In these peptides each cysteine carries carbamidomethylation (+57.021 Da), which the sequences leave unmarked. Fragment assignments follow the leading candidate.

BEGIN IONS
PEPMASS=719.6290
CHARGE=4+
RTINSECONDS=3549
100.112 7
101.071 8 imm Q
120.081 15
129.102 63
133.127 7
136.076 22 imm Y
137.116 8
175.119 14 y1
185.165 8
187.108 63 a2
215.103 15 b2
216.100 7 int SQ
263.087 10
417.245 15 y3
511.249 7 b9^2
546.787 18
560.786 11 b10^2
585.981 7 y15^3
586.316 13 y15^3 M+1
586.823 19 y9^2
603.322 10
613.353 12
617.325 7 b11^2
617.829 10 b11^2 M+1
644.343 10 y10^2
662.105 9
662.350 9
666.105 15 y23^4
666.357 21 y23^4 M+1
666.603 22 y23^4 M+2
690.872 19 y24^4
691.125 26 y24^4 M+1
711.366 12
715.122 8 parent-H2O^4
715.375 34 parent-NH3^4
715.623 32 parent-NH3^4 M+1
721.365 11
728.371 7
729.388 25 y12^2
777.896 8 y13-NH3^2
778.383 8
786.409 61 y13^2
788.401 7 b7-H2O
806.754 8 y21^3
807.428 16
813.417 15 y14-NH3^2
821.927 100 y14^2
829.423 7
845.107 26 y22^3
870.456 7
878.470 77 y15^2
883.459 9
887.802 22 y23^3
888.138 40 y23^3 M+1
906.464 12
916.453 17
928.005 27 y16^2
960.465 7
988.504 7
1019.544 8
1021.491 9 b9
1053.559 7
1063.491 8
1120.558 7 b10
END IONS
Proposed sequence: DVKDGKYSQVLANGLDNKLREDLER
Match probability: 0.99
Modified residues: none
Error: +1.2 ppm
Source protein: Small ribosomal subunit protein uS13 (RPS18, P62269)
Location: 89-113
Taxon: Homo sapiens

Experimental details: The sample derives from Homo sapiens. Experimental condition: extract: whole proteome; method: triplex SILAC (light/medium/heavy), basic reversed-phase fractionation, Q Exactive; silac mix: light lenalidomide 1 uM, medium lenalidomide 10 uM, heavy DMSO; fraction: 04. Proteins were cut into peptides with trypsin. Fragmented by HCD.